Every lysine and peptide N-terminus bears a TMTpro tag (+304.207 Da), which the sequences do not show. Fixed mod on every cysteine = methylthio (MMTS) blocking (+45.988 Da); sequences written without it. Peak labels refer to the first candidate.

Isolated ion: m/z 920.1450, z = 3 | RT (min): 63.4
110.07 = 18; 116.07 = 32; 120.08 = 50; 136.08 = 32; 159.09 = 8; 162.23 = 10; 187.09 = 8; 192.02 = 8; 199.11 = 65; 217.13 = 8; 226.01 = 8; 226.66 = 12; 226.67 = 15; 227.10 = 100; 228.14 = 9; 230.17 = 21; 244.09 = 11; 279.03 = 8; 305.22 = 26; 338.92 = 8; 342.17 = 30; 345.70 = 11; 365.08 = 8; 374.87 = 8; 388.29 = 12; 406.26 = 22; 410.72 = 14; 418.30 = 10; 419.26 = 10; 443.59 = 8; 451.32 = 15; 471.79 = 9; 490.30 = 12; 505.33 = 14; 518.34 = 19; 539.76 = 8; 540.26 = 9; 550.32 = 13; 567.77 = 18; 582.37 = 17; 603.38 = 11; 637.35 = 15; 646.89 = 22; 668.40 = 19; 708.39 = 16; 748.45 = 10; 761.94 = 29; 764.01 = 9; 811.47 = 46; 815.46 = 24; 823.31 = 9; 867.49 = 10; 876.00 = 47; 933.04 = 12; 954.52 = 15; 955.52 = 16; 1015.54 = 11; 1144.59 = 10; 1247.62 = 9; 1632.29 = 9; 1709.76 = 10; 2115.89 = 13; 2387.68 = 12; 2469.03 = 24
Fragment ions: 116.07 y1; 342.17 y3; 419.26 b1; 490.30 b2; 603.38 b3; 518.34 b4²⁺; 582.37 b5²⁺; 646.89 b6²⁺; 761.94 b8²⁺; 811.47 b9²⁺; 876.00 b10²⁺; 227.10 y2-H2O; 867.49 b10-NH3²⁺; 244.09 int NE; 120.08 immonium F; 136.08 immonium Y; 305.22 intact tag
Potential peptides:
  NALKQETEVELYNEFPEP | high, 99%
Mods: only the fixed ones
Theoretical neutral mass: 2757.4358 Da
Precursor mass error: -8.2 ppm
Intensity explained: 44%
Backbone bonds with an ion: 11 of 17
Protein: Ras-related protein Rab-7a (RAB7A, P51149)
Location: 172-189
Cleavage: one end was not made by the enzyme
Residues whose order the peaks leave open: T7-E8, L11-F15, P16-E17

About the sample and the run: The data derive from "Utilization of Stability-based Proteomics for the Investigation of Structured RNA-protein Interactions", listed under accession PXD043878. Sample origin: Homo sapiens. Sample details: strain: LNCaP; material: nuclear lysate. Proteolysis was carried out with trypsin. Run on Orbitrap Exploris 480, fragmented with HCD.